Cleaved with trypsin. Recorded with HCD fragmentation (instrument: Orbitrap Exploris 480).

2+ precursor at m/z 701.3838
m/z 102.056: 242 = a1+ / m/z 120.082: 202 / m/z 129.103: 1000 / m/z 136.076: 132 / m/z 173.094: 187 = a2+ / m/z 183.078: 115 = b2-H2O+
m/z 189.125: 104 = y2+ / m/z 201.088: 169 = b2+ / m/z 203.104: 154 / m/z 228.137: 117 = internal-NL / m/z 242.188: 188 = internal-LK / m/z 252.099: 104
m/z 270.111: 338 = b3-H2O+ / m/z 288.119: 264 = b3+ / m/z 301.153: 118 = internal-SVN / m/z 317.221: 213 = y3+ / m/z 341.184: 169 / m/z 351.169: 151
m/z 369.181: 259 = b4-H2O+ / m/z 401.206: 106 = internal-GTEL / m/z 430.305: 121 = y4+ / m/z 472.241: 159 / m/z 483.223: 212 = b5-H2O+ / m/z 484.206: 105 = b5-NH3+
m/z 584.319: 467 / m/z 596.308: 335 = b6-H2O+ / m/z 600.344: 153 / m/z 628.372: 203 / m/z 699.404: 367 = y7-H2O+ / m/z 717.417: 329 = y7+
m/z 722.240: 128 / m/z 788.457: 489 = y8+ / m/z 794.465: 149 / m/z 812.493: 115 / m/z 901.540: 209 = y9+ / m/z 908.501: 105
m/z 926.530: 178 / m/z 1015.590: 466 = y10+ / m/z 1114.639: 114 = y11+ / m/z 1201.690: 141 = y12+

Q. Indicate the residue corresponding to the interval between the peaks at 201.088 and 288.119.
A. Gap: 87.031 | Match: serine (S) | Residue mass: 87.032

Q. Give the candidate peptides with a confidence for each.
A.
1) EASVNLAGTELKVA - 99%

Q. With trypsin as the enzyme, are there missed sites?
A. 1, on the C-terminal side of K12.

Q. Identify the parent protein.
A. NAD(P)-dependent iron-only hydrogenase catalytic subunit (SAMN02745219_01250, A0A1M6EME0, Desulfofundulus thermosubterraneus), residues 457 to 470.

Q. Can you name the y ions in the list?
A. y2, y3, y4, y7, y8, y9, y10, y11 and y12.